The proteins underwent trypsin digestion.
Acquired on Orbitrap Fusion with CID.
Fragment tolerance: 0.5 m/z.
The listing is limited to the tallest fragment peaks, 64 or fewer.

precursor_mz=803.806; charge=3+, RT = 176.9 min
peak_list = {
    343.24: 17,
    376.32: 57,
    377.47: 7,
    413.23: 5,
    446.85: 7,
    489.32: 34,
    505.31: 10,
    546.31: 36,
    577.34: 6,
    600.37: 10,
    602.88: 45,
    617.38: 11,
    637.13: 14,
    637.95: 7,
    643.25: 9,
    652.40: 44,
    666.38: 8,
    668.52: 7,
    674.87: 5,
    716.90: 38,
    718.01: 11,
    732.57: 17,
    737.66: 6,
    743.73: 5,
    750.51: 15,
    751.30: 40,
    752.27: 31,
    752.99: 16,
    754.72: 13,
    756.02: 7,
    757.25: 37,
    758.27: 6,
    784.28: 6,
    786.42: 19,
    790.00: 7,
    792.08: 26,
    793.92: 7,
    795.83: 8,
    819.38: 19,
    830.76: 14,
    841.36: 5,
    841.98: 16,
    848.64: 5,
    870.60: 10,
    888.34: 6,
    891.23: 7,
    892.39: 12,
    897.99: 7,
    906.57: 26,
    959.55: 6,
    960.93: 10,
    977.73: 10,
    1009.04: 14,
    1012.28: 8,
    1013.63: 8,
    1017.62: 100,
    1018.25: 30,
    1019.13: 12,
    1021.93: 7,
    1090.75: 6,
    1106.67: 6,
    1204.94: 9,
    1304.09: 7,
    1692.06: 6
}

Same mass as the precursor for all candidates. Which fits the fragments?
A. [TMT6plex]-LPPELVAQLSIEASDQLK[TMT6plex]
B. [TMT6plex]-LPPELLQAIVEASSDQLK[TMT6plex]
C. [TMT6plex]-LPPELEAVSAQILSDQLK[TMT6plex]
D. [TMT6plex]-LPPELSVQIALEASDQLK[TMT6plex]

Option B. b and y ions with a match: 8 for A, 14 for B, 8 for C and 8 for D.

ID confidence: high
Fragment assignments:
376.32 → y1
489.32 → y2
617.38 → y3
732.57 → y4
819.38 → y5
906.57 → y6
977.73 → y7
1106.67 → y8
343.24 → b1
666.38 → b4
892.39 → b6
546.31 → b8^2+
1204.94 → b9
602.88 → b9^2+
652.40 → b10^2+
716.90 → b11^2+
795.83 → b13^2+
960.93 → b16^2+
1017.62 → b17^2+
600.37 → y3-NH3
959.55 → y7-H2O
750.51 → y12-H2O^2+
643.25 → b10-H2O^2+
830.76 → b14-H2O^2+
1009.04 → b17-H2O^2+ or b17-NH3^2+
377.47 → y1 M+1